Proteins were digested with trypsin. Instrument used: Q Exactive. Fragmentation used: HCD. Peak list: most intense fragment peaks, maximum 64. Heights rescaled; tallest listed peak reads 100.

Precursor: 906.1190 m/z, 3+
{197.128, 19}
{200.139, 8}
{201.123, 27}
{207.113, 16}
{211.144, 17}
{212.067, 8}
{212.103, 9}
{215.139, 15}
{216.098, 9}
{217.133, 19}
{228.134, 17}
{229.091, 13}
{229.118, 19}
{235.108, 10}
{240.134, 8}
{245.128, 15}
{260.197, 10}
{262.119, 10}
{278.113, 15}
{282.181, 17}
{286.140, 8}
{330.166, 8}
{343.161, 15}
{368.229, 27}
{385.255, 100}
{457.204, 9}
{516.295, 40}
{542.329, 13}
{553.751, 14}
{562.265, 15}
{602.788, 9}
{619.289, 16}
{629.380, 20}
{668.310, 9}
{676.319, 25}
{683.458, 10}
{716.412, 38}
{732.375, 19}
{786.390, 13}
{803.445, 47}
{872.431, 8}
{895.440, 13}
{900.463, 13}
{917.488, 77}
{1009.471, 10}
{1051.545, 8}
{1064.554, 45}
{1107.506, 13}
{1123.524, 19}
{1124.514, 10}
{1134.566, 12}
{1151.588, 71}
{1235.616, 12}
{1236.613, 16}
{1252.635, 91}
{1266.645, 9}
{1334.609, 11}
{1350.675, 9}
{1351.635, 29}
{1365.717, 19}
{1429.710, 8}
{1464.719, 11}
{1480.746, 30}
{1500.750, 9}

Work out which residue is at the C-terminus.
That is arginine (R).

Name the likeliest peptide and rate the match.
1) FPMKDIYNNLDITSFNSSLMPLR (near certain, 99%)

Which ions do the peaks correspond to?
internal IT-H2O	197.13
internal NL-CO	200.14
internal SL	201.12
internal SF-CO	207.11
internal PL	211.14
internal IT	215.14
a2	217.13
internal NL	228.13
internal NN	229.09
internal DI	229.12
internal SF	235.11
b2	245.13
internal FN	262.12
internal YN	278.11
internal DIT	330.17
internal NLD	343.16
y3-NH3	368.23
y3	385.26
internal NNLD	457.20
y4	516.30
b9-NH3²⁺	553.75
b9²⁺	562.27
b5	619.29
y5	629.38
b11²⁺	676.32
y6	716.41
b6	732.38
y7	803.45
b7	895.44
y8-NH3	900.46
y8	917.49
b8	1009.47
y9	1064.55
b9	1123.52
y10-NH3	1134.57
y10	1151.59
y11-NH3	1235.62
b10	1236.61
y11	1252.64
b11-NH3	1334.61
b11	1351.64
y12	1365.72
b12	1464.72
y13	1480.75

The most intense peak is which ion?
m/z 385.255 is due to y3, that is, the last 3 residues (PLR), charge 1+.

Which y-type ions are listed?
y3, y4, y5, y6, y7, y8, y9, y10, y11, y12 and y13.

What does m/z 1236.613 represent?
The identity of the m/z 1236.613 peak is b10: the first 10 residues (FPMKDIYNNL), charge 1+.

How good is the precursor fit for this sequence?
Calculated m/z 906.1206 implies an error of -1.8 ppm.